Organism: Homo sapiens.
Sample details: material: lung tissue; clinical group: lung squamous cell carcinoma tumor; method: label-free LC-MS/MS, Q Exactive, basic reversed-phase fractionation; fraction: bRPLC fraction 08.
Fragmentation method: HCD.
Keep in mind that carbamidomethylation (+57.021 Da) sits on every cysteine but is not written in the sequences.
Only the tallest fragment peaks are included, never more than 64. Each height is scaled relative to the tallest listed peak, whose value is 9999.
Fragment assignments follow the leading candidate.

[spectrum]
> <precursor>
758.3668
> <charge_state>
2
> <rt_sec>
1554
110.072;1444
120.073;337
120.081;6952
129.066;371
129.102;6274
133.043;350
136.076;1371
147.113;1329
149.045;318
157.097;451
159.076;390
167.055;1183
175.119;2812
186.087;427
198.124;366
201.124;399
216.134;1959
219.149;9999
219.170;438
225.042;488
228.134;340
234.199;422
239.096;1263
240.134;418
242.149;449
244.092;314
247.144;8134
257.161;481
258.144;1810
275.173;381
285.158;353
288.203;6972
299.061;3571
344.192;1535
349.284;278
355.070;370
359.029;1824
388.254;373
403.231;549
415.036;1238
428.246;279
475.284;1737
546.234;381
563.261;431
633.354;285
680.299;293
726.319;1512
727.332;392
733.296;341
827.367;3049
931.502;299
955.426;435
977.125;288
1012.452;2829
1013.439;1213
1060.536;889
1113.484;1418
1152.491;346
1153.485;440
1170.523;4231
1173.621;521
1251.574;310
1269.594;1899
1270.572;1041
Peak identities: 175.119 is y1 +R, 288.203 is y2 +L, 563.261 is y4 +CD, 726.319 is y5 +Y, 827.367 is y6 +T, 955.426 is y7 +Q, 1012.452 is y8 +G, 1170.523 is y10 +GT, 1269.594 is y11 +V, 247.144 is b2 +VF, 403.231 is b4 +VG, 1113.484 is b10, 546.234 is y4-NH3, 1152.491 is y10-H2O, 1153.485 is y10-NH3, 1251.574 is y11-H2O, 219.149 is a2, 129.102 is internal-VG-CO, 157.097 is internal-VG, 159.076 is internal-GT, 186.087 is internal-GQ, 240.134 is internal-VGT-H2O, 258.144 is internal-VGT, 120.081 is immonium F, 133.043 is immonium C(cam), 136.076 is immonium Y
Possible peptides:
#1 VFVGTGQTYCDLR (confidence 99%)
PTMs: only the fixed ones
Formula: C66H102N18O21S
Share of listed intensity explained: 69%
Protein match: Signal recognition particle receptor subunit alpha (SRPRA, P08240)
Location: 612-624
Taxon: Homo sapiens
Measured neutral mass: 1514.719 Da
Order not shown by the fragments: V1-F2
Probable co-eluting peptide: SKQLEDELVSLQK, 2+, precursor 758.92. Ions: 147.113 is y1, 216.134 is b2, 275.173 is y2, 344.192 is b3, 388.254 is y3, 475.284 is y4, 931.502 is y8